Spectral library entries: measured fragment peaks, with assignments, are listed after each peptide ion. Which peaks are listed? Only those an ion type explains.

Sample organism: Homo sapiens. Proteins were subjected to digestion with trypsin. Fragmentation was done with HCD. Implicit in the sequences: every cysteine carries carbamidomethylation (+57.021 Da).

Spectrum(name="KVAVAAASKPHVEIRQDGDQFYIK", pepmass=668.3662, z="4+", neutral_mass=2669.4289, mz_array=np.array([120.081,129.103,130.087,136.076,147.113,228.171,242.150,260.197,313.187,370.282,384.225,398.276,423.261,615.649,691.858,698.387,701.046,734.718,758.396,805.912,815.097,848.119,874.445,922.971,1030.543,1066.053,1101.570,1102.073,1137.090]), intensity_array=np.array([143,1000,116,278,212,61,152,169,101,62,65,51,74,85,64,53,52,52,124,52,132,85,80,338,55,73,58,95,74]), ion=["imm(F)","y1-H2O","y1-NH3","imm(Y)","y1","b2","internal AVA","y2","internal SKP","a4","internal ASKP","b4","y3","y15 3+","y11 2+","y5","b20 3+","y19 3+","y20 3+","y13 2+","y22 3+","y23 3+","y14 2+","y15 2+","y17 2+","y18 2+","y19 2+","y19 2+ isotope","y20 2+"])
Conf.: almost certain, 99%

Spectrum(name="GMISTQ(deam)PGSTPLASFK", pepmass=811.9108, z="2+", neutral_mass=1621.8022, mz_array=np.array([147.113,161.075,189.070,201.124,302.155,381.213,389.187,452.249,472.224,502.773,601.269,619.281,662.390,763.425,803.403,850.469,986.530,1004.543,1116.556,1133.585,1234.635,1321.683]), intensity_array=np.array([16,13,50,26,61,41,19,20,47,15,102,58,93,33,35,13,20,1000,16,90,44,58]), ion=["y1","a2","b2","internal IS","b3","y3","b4","y4","b5-H2O","y10 2+","b6-H2O","b6","y6","y7","precursor-NH3 2+","y8","y10-H2O","y10","y11-NH3","y11","y12","y13"])
Conf.: almost certain, 99%

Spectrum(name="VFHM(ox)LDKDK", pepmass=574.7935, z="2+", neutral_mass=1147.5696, mz_array=np.array([110.071,120.081,129.103,130.087,147.113,219.150,244.130,245.114,247.145,257.141,262.140,285.102,285.135,366.193,372.225,384.204,390.235,419.725,442.719,451.724,467.241,472.241,487.252,493.259,505.262,513.213,525.258,531.240,542.794,600.336,618.347,695.352,701.384,759.349,765.383,838.443,902.442]), intensity_array=np.array([709,498,695,342,481,604,238,70,79,108,454,177,363,116,76,645,364,1000,160,520,118,72,88,260,166,167,210,111,159,68,312,102,730,68,324,442,208]), ion=["imm(H)","imm(F)","y1-H2O","y1-NH3","y1","a2","y2-H2O","y2-NH3","b2","internal FH-CO","y2","internal HM(ox)","internal FH","b3-H2O","y3-H2O","b3","y3","y7-CH4SO 2+","y7-H2O 2+","y7 2+","b4-CH4SO","internal LDKD","y4-H2O","y8-CH4SO 2+","y4","internal HM(ox)LD","y8 2+","b4","precursor-CH4SO 2+","y5-H2O","y5","b6-CH4SO","y6-CH4SO","b6","y6","y7-CH4SO","y7"])
Conf.: almost certain, 99%